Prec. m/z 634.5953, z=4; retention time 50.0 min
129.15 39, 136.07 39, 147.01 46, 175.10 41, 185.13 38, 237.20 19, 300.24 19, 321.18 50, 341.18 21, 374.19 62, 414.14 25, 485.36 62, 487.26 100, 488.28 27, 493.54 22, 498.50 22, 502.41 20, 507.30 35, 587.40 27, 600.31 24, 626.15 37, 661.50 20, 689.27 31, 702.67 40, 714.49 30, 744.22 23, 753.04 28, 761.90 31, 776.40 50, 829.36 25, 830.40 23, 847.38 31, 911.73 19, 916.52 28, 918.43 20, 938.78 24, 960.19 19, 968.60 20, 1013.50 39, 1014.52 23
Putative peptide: VLRKEPYVSTFTTPSDNLLAQR 0.99
Mods: none
Elemental formula: C113H183N31O35
Matched intensity: 52%
Bonds covered: 10 of 21
Protein match: Aurora kinase B-A (aurkb-a, Q6DE08)
Position in protein: 28-49
Taxon: Xenopus laevis
Neutral mass: 2534.352 Da
Order not shown by the fragments: V1-V8, S9-T10, F11-T13, A20-Q21
Assigned peaks: 136.07 is Y immonium, 175.10 is y(1), 185.13 is a(2) or b(3)²⁺, 341.18 is a(3), 374.19 is y(3), 487.26 is y(4), 488.28 is y(4) M+1, 493.54 is b(8)²⁺, 507.30 is y(9)²⁺, 587.40 is b(10)²⁺, 600.31 is y(5), 714.49 is y(6), 753.04 is b(13)-H2O²⁺, 761.90 is b(13)²⁺, 829.36 is y(7), 911.73 is b(16)²⁺, 916.52 is y(8), 968.60 is b(17)²⁺, 1013.50 is y(9), 1014.52 is y(9) M+1

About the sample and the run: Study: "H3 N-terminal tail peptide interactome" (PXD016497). Biological source: Xenopus laevis. Sample conditions: material: egg extract; extract: biotinylated H3.3 N-terminal tail peptide pull-down, streptavidin beads. The protease here was trypsin. Acquisition details: instrument Orbitrap Fusion, fragmentation HCD. Expect fragment mass errors of up to 0.5 m/z.